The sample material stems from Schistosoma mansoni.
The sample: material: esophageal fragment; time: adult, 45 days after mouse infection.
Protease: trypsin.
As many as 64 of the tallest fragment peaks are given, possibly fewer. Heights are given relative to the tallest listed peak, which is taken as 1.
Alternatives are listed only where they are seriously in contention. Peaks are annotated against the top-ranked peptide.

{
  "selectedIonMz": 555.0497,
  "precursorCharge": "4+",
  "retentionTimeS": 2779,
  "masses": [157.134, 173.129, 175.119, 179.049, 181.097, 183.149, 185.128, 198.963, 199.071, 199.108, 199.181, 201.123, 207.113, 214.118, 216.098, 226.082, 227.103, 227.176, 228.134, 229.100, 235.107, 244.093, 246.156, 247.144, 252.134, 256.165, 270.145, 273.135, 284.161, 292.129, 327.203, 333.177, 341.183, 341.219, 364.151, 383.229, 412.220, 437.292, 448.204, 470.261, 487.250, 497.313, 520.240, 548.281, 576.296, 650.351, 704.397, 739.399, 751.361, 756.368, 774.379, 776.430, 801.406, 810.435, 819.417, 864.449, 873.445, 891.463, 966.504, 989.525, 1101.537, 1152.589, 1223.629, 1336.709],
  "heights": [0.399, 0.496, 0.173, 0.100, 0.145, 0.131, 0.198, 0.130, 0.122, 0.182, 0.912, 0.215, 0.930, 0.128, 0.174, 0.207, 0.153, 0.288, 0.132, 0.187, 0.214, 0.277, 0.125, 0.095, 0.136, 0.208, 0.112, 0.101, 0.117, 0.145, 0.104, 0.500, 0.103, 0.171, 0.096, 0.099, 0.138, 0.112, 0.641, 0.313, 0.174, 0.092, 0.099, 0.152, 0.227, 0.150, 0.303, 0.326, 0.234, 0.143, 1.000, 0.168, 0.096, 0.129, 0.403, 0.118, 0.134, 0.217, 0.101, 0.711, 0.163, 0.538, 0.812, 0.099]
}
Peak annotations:
333.177	y_3
448.204	y_4
576.296	y_5
704.397	y_6
819.417	y_7
989.525	y_9
1152.589	y_10
1223.629	y_11
1336.709	y_12
227.176	b_2
341.219	b_3
470.261	b_4
739.399	b_7
810.435	b_8
801.406	y_7-H2O
650.351	b_6-H2O
864.449	b_9-NH3
199.181	a_2
157.134	int(AI-CO)
181.097	int(PT-H2O)
185.128	int(AI)
199.108	int(PT)
207.113	int(AY-CO)
214.118	int(AAA)
216.098	int(NE-CO)
226.082	int(NE-H2O)
227.103	int(EP)
228.134	int(IN)
235.107	int(AY)
244.093	int(NE)
252.134	int(PTA-H2O)
256.165	int(AAI)
270.145	int(PTA)
292.129	int(AYG)
327.203	int(AAAI)
341.183	int(PTAA)
412.220	int(PTAAA)
487.250	int(DKKD)
Best candidate: IINEPTAAAIAYGLDKKDGEK, probability 99%
PTMs: none
Theoretical neutral mass: 2216.1689 Da
Mass error: +0.4 ppm
Intensity explained: 70%
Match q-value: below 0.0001
Protein: Putative heat shock protein 70 (Hsp70) (G4V910)
Protein positions: 194-214
Taxon: Schistosoma mansoni
Observed mass: 2216.170 Da
Stretches of unproven order: P5-A7, G13-L14, G19-K21